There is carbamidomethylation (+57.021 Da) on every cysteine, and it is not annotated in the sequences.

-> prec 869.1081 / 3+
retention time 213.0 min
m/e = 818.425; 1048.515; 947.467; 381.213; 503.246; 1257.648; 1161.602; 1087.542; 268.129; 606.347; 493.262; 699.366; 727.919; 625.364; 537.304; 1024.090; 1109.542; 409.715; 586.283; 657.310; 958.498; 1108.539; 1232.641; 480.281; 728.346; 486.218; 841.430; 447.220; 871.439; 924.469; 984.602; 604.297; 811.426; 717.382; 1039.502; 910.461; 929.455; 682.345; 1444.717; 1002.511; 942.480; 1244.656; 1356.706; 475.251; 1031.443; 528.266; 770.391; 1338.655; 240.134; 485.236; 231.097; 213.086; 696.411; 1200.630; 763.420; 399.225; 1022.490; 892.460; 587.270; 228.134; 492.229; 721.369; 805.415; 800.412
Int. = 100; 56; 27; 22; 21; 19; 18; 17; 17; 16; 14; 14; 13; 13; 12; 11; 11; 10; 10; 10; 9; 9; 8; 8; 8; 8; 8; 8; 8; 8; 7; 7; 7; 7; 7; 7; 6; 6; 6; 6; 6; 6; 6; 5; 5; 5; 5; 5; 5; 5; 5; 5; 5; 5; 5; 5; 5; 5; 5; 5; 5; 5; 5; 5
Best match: SSTNLTIN(+0.98)GLLEEALTEPDIGTTSK (0.95)
Molecular formula: C110H185N27O45; Calculated monoisotopic mass: 2604.3018 Da; Precursor error: +0.3 ppm; Matched intensity: 54%; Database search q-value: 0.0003; Observed mass: 2604.302 Da; Residues the ladder does not order: S1-L5, N8-L10, L11-E13, G21-K25
Peaks accounted for: 213.086 internal PD, 228.134 internal NL, 231.097 internal TE, 399.225 internal IN(+0.98)GL, 409.715 y8²⁺, 475.251 y5-H2O, 485.236 b5-H2O, 486.218 b5-NH3, 493.262 y5, 503.246 b5, 586.283 b6-H2O, 587.270 b6-NH3, 604.297 b6, 606.347 y6, 699.366 b7-H2O, 717.382 b7, 721.369 y7, 800.412 y8-H2O, 818.425 y8, 929.455 y9-H2O, 947.467 y9, 1002.511 b10, 1048.515 y10, 1161.602 y11, 1232.641 y12, 1444.717 b14

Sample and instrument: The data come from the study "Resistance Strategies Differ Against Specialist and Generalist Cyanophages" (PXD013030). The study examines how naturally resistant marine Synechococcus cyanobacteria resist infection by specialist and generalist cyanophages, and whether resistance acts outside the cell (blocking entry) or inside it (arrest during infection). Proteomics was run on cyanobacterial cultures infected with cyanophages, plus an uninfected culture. Sample details: organism: Synechococcus; treatment: cyanophage infection. Digestion of the proteins employed trypsin. Spectra were recorded on Q Exactive using HCD fragmentation.